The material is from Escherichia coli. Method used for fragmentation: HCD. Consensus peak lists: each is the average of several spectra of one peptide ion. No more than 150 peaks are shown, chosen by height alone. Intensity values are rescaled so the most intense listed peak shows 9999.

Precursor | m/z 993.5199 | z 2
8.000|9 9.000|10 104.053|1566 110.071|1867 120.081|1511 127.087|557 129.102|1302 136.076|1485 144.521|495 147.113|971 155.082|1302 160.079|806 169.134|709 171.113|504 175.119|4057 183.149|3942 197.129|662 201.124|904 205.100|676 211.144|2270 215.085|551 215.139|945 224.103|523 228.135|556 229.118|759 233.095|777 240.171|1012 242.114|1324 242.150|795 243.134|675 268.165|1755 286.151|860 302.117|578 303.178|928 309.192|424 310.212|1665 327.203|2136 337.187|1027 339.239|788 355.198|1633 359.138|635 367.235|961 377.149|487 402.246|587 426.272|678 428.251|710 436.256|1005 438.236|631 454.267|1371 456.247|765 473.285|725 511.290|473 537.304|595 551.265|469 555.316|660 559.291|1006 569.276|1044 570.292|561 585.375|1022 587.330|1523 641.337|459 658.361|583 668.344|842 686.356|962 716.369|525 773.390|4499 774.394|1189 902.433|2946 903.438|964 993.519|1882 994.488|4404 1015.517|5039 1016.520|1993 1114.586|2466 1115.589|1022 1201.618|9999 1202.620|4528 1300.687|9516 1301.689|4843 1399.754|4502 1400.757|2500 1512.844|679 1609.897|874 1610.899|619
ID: MTSGPIVVSVLEGENAVQR (confident, 99%)
Chemical formula: C84H144N24O29S | Organism: Escherichia coli | Residues the ladder does not order: M1-T2, S3-G4, I6-V7
Peak assignments: 104.053 [imm M], 127.087 [internal GP-CO], 155.082 [internal GP], 171.113 [internal AV], 175.119 [y1], 183.149 [internal PI-CO], 205.100 [a2], 211.144 [internal PI], 215.085 [b2-H2O], 215.139 [internal LE-CO], 224.103 [internal SGP-H2O], 228.135 [internal VQ], 233.095 [b2], 242.114 [internal SGP], 243.134 [internal LE], 268.165 [internal GPI], 286.151 [y2-NH3], 302.117 [b3-H2O], 303.178 [y2], 310.212 [internal PIV], 355.198 [internal SGPI], 359.138 [b4-H2O], 367.235 [internal GPIV], 377.149 [b4], 402.246 [y3], 473.285 [y4], 569.276 [b6-H2O], 587.330 [y5], 658.361 [a7], 668.344 [b7-H2O], 686.356 [b7], 716.369 [y6], 773.390 [y7], 774.394 [y7 isotope], 902.433 [y8], 903.438 [y8 isotope], 993.519 [parent(2+)], 1015.517 [y9], 1016.520 [y9 isotope], 1114.586 [y10], 1115.589 [y10 isotope], 1201.618 [y11], 1202.620 [y11 isotope], 1300.687 [y12], 1301.689 [y12 isotope], 1512.844 [y14], 1609.897 [y15], 1610.899 [y15 isotope]